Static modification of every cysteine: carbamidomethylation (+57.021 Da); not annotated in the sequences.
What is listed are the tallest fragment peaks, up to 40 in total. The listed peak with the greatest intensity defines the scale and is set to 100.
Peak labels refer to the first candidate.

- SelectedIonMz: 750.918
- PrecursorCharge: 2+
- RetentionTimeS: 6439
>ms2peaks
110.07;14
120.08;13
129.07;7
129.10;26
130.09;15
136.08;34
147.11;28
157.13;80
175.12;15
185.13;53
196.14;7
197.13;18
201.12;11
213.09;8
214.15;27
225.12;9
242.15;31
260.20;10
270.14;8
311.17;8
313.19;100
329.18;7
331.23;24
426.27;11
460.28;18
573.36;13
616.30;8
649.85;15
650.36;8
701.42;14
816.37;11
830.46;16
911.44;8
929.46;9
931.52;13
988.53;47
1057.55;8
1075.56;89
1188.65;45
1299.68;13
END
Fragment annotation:
ion	m/z
y1	147.11
y2	260.20
y3	331.23
y4	460.28
y5	573.36
y6	701.42
y7	830.46
y9	988.53
y10	1075.56
y11	1188.65
b2	185.13
b3	313.19
b4	426.27
y1-H2O	129.10
y1-NH3	130.09
y10-H2O	1057.55
y12-NH3	1299.68
y12-H2O^2	649.85
b9-NH3	911.44
a2	157.13
internal LS	201.12
internal IQ-CO	214.15
internal IQ	242.15
internal QLS-H2O	311.17
internal QLS	329.18
Candidate peptides:
1) AIQLSGTEQLEALK: secure
Chemical formula: C65H113N17O23 | Calculated mass: 1499.8195 Da | Protein: COP9 signalosome complex subunit 4 (Cops4, O88544) | Location: 33-46 | Protein's organism: Mus musculus | Precursor neutral mass: 1499.821 Da

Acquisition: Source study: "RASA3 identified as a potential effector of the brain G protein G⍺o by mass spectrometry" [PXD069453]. The biological source of the sample is Mus musculus. Sample conditions: material: whole brain lysate immunoprecipitate; treatment: anti-Gαo IP, GTPγS; dose: 100 µM nucleotide; extract: gel plug in-gel tryptic digest. The protease here was trypsin. The instrument in this experiment was Q Exactive Plus.